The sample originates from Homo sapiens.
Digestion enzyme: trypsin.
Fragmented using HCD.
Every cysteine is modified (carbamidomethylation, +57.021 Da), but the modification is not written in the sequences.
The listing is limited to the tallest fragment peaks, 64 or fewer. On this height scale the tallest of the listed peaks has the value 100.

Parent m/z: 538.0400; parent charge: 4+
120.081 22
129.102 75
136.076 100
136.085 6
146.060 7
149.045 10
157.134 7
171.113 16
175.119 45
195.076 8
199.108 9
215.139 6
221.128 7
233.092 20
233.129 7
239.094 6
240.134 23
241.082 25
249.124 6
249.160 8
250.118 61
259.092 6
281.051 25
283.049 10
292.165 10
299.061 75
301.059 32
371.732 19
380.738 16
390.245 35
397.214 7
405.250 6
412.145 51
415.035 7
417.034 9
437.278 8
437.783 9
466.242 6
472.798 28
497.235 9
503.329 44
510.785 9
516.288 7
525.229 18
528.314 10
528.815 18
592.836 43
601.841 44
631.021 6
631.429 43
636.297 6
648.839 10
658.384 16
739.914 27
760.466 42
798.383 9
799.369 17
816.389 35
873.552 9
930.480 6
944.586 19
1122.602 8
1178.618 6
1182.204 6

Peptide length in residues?
18 amino acid residues.

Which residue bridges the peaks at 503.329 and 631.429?
Peak-to-peak difference 128.100; matches lysine (K), residue mass 128.095.

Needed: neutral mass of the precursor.
Result 2148.131 Da; calc: (m/z − 1.00728) × 4.

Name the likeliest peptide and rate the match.
EENGLKYIEEAIEKLSKR
Match probability: 90%
Next best: none

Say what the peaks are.
136.076 -> immonium Y; 171.113 -> internal GL; 175.119 -> y1; 241.082 -> b2-H2O; 259.092 -> b2; 292.165 -> internal KY; 371.732 -> y6-H2O++; 380.738 -> y6++; 390.245 -> y3; 405.250 -> internal LKY; 412.145 -> b4-H2O; 437.278 -> y7++; 437.783 -> y7++ M+1; 472.798 -> y8++; 503.329 -> y4; 525.229 -> b5-H2O; 528.314 -> y9-H2O++; 592.836 -> y10-H2O++; 601.841 -> y10++; 631.021 -> y16+++; 631.429 -> y5; 658.384 -> y11++; 739.914 -> y12++; 760.466 -> y6; 816.389 -> b7-H2O; 873.552 -> y7; 944.586 -> y8